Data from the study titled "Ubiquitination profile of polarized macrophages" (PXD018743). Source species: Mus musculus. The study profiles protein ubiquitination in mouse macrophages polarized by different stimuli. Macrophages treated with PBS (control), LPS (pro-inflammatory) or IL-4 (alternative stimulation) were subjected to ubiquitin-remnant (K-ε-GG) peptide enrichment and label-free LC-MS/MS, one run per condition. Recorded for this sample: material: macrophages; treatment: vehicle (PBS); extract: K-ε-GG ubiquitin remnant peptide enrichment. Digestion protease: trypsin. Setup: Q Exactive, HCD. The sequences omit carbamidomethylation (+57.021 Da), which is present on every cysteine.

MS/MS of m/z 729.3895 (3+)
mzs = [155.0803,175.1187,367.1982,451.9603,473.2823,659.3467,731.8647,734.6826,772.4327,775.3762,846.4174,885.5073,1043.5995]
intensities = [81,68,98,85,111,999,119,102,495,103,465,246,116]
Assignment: SK(+114.04)MSQVAPSLSALIGEAVGAR, probability 0.90
PTMs: a diglycine remnant of ubiquitin on K2; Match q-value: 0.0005; From protein: Nucleolar protein 56 (Nop56, Q9D6Z1); Residues: 287-307; Species: Mus musculus; Precursor neutral mass: 2185.147 Da; Order not fixed by the main ion series: S1-V6, P8-A12, G15-E16, A17-A20
Matched peaks: y7 (659.3467), y8 (772.4327), b7 (846.4174), y9 (885.5073), y5 (473.2823), b6 (775.3762), y1 (175.1187)